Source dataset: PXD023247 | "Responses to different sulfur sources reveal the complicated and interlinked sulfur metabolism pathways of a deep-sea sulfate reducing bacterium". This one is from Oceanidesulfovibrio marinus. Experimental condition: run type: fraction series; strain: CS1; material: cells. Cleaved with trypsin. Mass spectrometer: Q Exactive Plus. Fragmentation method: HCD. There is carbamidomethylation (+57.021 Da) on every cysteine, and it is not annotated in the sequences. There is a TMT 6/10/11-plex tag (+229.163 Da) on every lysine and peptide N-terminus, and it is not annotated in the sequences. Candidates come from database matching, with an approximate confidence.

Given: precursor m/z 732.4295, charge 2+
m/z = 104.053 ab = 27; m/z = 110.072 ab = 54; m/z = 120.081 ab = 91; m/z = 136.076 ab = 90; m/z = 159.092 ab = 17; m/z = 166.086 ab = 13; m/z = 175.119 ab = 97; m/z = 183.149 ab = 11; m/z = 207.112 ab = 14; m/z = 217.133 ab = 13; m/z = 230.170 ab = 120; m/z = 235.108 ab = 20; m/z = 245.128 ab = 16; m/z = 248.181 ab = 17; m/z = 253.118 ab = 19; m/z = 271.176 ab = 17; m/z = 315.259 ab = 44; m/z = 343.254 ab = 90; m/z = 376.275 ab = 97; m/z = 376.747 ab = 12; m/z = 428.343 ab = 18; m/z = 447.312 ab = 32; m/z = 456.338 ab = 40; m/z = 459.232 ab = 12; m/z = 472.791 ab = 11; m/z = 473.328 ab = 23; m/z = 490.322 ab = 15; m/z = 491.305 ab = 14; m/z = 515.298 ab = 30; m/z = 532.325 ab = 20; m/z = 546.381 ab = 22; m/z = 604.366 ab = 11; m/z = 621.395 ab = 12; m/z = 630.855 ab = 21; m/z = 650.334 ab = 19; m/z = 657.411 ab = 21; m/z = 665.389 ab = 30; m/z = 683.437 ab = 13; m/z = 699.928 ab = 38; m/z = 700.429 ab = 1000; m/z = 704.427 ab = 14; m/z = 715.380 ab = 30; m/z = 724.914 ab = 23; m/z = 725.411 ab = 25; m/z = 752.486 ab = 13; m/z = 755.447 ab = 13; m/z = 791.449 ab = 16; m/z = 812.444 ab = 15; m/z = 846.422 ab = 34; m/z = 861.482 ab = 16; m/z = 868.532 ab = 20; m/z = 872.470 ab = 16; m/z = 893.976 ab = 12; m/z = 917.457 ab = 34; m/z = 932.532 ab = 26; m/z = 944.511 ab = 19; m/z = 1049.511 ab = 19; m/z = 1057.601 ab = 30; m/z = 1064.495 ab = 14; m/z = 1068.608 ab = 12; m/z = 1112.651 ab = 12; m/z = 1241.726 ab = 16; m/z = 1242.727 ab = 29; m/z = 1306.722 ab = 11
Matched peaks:
- y1 +R, 175.119
- y4 +PFI, 532.325
- y7 +ESL, 861.482
- b1 +L, 343.254
- b2 +L, 456.338
- b6, 932.532
- y2-NH3, 271.176
- y4-NH3, 515.298
- y9-CH4SO, 1057.601
- b5-CH4SO, 755.447
- b6-CH4SO, 868.532
- b8-CH4SO, 1112.651
- a1, 315.259
- a2, 428.343
- precursor-CH4SO++, 700.429
- M immonium, 104.053
- F immonium, 120.081
- whole tag, 230.170
Match: LLM[Oxidation]ESLPFIR
Match confidence: 99%
Could also be: nothing close
Error: +1.6 ppm; Matched intensity: 62%; Bond coverage: 5 of 9; Protein: Acetylglutamate kinase (argB, A0A6P1ZMI7)